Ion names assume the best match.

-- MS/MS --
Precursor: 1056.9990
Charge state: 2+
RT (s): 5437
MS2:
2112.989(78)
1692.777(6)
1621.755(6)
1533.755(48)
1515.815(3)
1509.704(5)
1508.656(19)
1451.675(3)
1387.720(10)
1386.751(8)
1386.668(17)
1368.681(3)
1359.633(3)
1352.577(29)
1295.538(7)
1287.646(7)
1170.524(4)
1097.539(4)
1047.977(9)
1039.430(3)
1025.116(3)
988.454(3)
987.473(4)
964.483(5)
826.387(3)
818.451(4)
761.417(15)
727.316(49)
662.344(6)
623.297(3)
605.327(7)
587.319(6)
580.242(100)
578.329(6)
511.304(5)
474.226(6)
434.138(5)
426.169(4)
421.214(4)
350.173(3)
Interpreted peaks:
  426.169 y3 +C[Trioxidation]QK
  580.242 y5 +PG
  727.316 y6 +F
  826.387 y7 +V
  1295.538 y12
  1352.577 y13 +G
  1451.675 y14 +V
  1508.656 y15 +G
  1621.755 y16 +L
  1692.777 y17 +A
  350.173 b3 +SVY
  421.214 b4 +A
  605.327 b6 +AL
  662.344 b7 +G
  761.417 b8 +V
  818.451 b9 +G
  1287.646 b14
  1386.668 b15 +V
  1533.755 b16 +F
  474.226 b5-H2O
  587.319 b6-H2O
  1368.681 b15-H2O
  1047.977 p-H2O²⁺
  2112.989 p
  434.138 internal PGC[Trioxidation]Q
Proposed peptides:
- SVYAALGVGGGPEEVFPGC[Trioxidation]QK	0.85
- none of these	0.15
Elemental formula: C92H141N23O32S
Calculated monoisotopic mass: 2111.9834 Da
Error: +0.0 ppm
Share of listed intensity explained: 86%
Cleavages seen: 11 of 20
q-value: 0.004
Neutral mass: 2111.983 Da

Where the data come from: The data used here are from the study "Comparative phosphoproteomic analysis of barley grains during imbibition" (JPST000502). Experimental condition: organism: Hordeum vulgare; strain: Golden Promise; material: embryo; extract: phosphopeptide enrichment (HAMMOC, titania). Digestion: trypsin. Acquisition was done on TripleTOF 5600.